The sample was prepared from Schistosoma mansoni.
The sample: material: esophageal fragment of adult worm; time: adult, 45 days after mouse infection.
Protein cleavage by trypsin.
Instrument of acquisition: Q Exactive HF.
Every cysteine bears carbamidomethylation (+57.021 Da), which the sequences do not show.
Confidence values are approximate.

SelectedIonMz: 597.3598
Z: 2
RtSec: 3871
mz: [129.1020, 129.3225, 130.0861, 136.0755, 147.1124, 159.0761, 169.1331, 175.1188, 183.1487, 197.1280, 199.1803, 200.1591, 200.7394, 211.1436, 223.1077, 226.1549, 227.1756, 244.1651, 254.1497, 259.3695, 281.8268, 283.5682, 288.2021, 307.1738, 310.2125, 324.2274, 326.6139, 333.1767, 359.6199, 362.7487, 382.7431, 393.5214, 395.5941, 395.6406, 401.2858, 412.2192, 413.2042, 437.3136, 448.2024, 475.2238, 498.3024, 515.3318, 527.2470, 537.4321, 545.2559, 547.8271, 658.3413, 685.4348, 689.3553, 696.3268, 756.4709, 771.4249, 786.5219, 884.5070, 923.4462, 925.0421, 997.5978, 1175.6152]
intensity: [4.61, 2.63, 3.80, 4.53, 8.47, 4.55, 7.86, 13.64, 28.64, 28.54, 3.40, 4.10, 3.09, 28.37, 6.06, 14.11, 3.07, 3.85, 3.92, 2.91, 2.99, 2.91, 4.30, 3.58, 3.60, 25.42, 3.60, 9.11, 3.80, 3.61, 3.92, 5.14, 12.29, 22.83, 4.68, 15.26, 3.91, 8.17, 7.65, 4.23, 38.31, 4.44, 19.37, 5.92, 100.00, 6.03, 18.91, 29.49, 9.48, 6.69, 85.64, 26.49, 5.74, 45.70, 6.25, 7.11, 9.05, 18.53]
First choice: VPLLLLPN[+0.9840]GEK
Estimated confidence: confident
Close rivals: none close
Modifications: deamidation on N8
Theoretical neutral mass: 1192.7067 Da
Precursor error: -1.4 ppm
Share of listed intensity explained: 43%
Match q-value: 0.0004
Neutral mass: 1192.705 Da
Peak assignments:
| m/z | ion |
|---|---|
| 129.1020 | y_1-H2O |
| 130.0861 | y_1-NH3 |
| 147.1124 | y_1 |
| 169.1331 | a_2 |
| 197.1280 | b_2 |
| 310.2125 | b_3 |
| 324.2274 | PLL internal |
| 333.1767 | y_3 |
| 437.3136 | PLLL internal |
| 448.2024 | y_4 |
| 527.2470 | y_5-H2O |
| 545.2559 | y_5 |
| 547.8271 | y_10++ |
| 658.3413 | y_6 |
| 771.4249 | y_7 |
| 884.5070 | y_8 |
| 997.5978 | y_9 |